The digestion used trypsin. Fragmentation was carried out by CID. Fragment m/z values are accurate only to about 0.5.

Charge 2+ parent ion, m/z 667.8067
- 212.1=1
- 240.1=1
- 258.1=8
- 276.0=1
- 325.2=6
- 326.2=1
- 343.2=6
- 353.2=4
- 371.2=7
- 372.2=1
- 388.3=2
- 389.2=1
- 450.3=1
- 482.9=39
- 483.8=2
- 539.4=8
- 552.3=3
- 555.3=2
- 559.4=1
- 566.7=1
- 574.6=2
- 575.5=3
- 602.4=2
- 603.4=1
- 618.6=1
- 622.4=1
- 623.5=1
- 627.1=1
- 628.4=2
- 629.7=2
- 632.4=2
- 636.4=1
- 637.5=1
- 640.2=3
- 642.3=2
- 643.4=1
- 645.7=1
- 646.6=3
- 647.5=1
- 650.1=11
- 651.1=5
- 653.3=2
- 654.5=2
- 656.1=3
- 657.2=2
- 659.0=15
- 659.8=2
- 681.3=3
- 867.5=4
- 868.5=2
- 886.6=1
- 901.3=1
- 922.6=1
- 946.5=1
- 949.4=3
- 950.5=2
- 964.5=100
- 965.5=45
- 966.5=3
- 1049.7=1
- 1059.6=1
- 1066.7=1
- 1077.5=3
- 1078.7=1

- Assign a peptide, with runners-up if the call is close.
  {"EGALPGEEFEEK": "confident, 99%"}

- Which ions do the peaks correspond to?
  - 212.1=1 n/a
- 240.1=1 n/a
- 258.1=8 b3
- 276.0=1 n/a
- 325.2=6 n/a
- 326.2=1 n/a
- 343.2=6 a4
- 353.2=4 b4-H2O
- 371.2=7 b4
- 372.2=1 b4 isotope
- 388.3=2 n/a
- 389.2=1 n/a
- 450.3=1 n/a
- 482.9=39 y8^2+
- 483.8=2 n/a
- 539.4=8 y9^2+
- 552.3=3 y4
- 555.3=2 n/a
- 559.4=1 n/a
- 566.7=1 n/a
- 574.6=2 n/a
- 575.5=3 n/a
- 602.4=2 n/a
- 603.4=1 n/a
- 618.6=1 n/a
- 622.4=1 n/a
- 623.5=1 n/a
- 627.1=1 n/a
- 628.4=2 n/a
- 629.7=2 n/a
- 632.4=2 n/a
- 636.4=1 n/a
- 637.5=1 n/a
- 640.2=3 n/a
- 642.3=2 n/a
- 643.4=1 n/a
- 645.7=1 n/a
- 646.6=3 n/a
- 647.5=1 n/a
- 650.1=11 n/a
- 651.1=5 n/a
- 653.3=2 n/a
- 654.5=2 b7
- 656.1=3 n/a
- 657.2=2 n/a
- 659.0=15 precursor-H2O^2+
- 659.8=2 n/a
- 681.3=3 y5
- 867.5=4 y7
- 868.5=2 y7 isotope
- 886.6=1 n/a
- 901.3=1 n/a
- 922.6=1 n/a
- 946.5=1 n/a
- 949.4=3 n/a
- 950.5=2 n/a
- 964.5=100 y8
- 965.5=45 y8 isotope
- 966.5=3 n/a
- 1049.7=1 n/a
- 1059.6=1 n/a
- 1066.7=1 n/a
- 1077.5=3 y9
- 1078.7=1 y9 isotope

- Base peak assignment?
  The ion at m/z 964.5 is y8, corresponding to the last 8 residues (PGEEFEEK), charge 1+.

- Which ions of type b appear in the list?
  b3, b4 and b7.

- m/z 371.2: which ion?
  That peak, m/z 371.2, is b4: the first 4 residues (EGAL), charge 1+.

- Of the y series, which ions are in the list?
  y4, y5, y7, y8 and y9.